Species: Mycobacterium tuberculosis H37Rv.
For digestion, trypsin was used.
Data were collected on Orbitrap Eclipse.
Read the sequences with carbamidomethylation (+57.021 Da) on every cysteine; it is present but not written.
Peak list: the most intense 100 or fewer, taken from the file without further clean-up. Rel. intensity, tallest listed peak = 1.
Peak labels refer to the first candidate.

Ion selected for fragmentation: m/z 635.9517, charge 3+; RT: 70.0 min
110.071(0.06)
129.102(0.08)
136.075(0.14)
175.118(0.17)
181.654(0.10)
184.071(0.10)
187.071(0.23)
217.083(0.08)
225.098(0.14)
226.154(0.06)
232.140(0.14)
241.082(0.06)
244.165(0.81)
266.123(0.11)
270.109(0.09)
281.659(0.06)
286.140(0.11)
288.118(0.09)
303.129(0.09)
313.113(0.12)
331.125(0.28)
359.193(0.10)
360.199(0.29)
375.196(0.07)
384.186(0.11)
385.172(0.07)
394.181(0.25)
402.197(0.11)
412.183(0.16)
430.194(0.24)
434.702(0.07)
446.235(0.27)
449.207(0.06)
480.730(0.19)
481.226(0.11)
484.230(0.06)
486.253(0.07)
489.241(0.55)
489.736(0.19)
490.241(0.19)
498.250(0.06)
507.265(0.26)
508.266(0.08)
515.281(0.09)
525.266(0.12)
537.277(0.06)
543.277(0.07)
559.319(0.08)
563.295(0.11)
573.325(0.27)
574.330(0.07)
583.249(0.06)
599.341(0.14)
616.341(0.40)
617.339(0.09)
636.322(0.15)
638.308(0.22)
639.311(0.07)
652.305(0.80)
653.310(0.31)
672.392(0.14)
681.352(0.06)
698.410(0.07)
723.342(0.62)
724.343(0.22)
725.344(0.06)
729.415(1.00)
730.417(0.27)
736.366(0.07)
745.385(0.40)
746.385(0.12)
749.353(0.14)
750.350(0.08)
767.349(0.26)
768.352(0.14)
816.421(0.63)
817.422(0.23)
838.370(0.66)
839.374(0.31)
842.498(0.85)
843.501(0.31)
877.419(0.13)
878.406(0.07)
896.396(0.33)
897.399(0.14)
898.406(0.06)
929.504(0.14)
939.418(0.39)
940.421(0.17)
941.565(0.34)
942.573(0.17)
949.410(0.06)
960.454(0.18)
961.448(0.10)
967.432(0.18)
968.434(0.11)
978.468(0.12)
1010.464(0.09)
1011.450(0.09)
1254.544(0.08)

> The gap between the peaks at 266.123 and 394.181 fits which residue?
Taking the difference yields 128.058, in agreement with glutamine (Q), residue mass 128.059.

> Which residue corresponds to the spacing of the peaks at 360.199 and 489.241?
gap=129.042; residue=glutamate (E); residue mass=129.043

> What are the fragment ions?
175.118  y1 +R
232.140  y2 +G
360.199  y3 +Q
489.241  y4 +E
652.305  y5 +Y
723.342  y6 +A
838.370  y7 +D
939.418  y8 +T
1010.464  y9 +A
266.123  b3 +GAH
394.181  b4 +Q
507.265  b5 +L
638.308  b6 +M
767.349  b7 +E
896.396  b8 +E
967.432  b9 +A
1254.544  b12 +TDA
949.410  b9-H2O
583.249  b11-H2O²⁺
270.109  internal-ATD-H2O
288.118  internal-ATD
110.071  H immonium
136.075  Y immonium
490.241  y4 isotope
508.266  b5 isotope
639.311  b6 isotope
653.310  y5 isotope
724.343  y6 isotope
725.344  y6 2nd isotope
768.352  b7 isotope
839.374  y7 isotope
897.399  b8 isotope
898.406  b8 2nd isotope
940.421  y8 isotope
968.434  b9 isotope

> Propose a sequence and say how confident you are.
GAHQLMEEATDAYEQGR
Probability: 0.99
Another precursor seems to contribute: SHPLQGEQTLAEGIAAER [z=3] - b2 225.098, y3 375.196, y4 446.235, y5 559.319, b5 563.295, y6 616.341, y7 745.385, b7 749.353, y8 816.421, b8 877.419, y9 929.504, b9 978.468